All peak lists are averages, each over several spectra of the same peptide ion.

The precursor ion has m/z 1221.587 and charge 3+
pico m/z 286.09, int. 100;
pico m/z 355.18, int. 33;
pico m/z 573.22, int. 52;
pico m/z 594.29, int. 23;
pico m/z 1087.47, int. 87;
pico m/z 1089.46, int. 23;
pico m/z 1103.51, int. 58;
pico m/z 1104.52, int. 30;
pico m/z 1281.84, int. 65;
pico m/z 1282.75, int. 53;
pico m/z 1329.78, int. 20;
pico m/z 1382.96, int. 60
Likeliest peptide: VWAETFYAMAEN(deam)N(deam)VMFEGILLKPSM(ox)VTPGAEAK (35%); alternatively VWAETFYAMAEN(deam)N(deam)VM(ox)FEGILLKPSMVTPGAEAK (20%)
What each peak is for the leading candidate:
ion	m/z
y11	1103.51
b2 +VW	286.09
y11 13C	1104.52

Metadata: The sample was prepared from Zea mays. Peptides were fragmented with HCD. MS2 resolution: low (0.5 m/z tolerance).